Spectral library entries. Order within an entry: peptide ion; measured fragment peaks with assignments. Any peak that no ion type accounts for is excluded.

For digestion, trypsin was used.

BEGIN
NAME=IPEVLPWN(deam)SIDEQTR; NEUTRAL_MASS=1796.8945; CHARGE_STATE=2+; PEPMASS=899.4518
201.123|49 int SI
211.143|55 b2
326.171|250 int PEV
340.189|115 b3
342.204|47 int EVL
411.260|117 a4
439.256|321 b4
524.348|100 a5
533.267|74 y4
552.339|76 b5
680.333|59 y11^2+
761.372|47 y6
848.411|272 y7
963.437|242 y8
1149.522|83 y9
1228.562|48 y10-H2O
1246.570|999 y10
1359.655|132 y11
1458.728|41 y12
1684.824|41 y14
END
Estimated confidence: 99%

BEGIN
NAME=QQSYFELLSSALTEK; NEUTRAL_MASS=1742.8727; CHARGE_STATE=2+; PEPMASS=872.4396
101.070|245 a1
120.081|504 immonium F
136.075|539 immonium Y
147.111|225 y1
240.101|465 b2-NH3
257.125|301 b2
327.130|457 b3-NH3
377.197|393 y3
561.325|154 y5
637.263|186 b5-NH3
648.354|270 y6
735.383|999 y7
848.471|718 y8
961.557|631 y9
991.492|255 b8-H2O
1090.599|723 y10
1237.666|868 y11
1400.733|216 y12
1487.763|540 y13
END
Estimated confidence: 99%

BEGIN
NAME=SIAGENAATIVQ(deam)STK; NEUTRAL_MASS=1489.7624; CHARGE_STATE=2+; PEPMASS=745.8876
173.130|999 a2
244.129|133 int AAT
248.160|42 y2
258.109|202 int AGE
329.184|27 b4
335.193|123 y3
446.226|44 y4-H2O
464.236|164 y4
563.304|248 y5
625.300|40 b7-H2O
777.436|369 y7
830.466|48 y8-H2O
848.474|481 y8
919.511|270 y9
1033.552|342 y10
1162.594|91 y11
1219.608|378 y12
1290.649|415 y13
END
Estimated confidence: 99%